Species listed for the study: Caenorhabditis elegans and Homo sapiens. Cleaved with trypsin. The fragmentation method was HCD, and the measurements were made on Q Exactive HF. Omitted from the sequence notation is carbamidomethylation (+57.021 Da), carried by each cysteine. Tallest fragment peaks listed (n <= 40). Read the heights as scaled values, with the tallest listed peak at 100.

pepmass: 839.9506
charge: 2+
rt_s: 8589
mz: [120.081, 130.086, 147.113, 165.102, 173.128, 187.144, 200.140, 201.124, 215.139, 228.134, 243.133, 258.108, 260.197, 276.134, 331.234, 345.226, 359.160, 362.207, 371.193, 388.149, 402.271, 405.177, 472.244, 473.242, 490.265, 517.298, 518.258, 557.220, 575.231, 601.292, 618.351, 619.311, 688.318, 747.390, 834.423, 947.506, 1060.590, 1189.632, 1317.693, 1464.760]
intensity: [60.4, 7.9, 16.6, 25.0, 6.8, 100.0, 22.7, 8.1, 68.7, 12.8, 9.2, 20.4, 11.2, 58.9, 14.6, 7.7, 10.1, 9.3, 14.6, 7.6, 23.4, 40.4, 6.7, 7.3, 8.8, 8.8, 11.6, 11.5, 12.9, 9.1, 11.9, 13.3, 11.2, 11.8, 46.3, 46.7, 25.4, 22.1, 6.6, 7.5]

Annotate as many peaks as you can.
y1 147.11, y2 260.20, y3 331.23, y4 402.27, y5 517.30, y6 618.35, y7 747.39, y8 834.42, y9 947.51, y10 1060.59, y11 1189.63, y12 1317.69, y13 1464.76, b2 215.14, b3 362.21, b4 490.27, b5 619.31, y1-NH3 130.09, b4-NH3 473.24, a2 187.14, int IS-CO 173.13, int IS 201.12, int EI 243.13, int QE 258.11, int FQ 276.13, int QEI 371.19, int FQE 405.18, int IFQE 518.26, imm F 120.08

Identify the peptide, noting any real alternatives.
TIFQEIISETDAAIK, almost certain

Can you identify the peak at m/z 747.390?
The signal at m/z 747.390 corresponds to y7, namely the last 7 residues (ETDAAIK), charge 1+.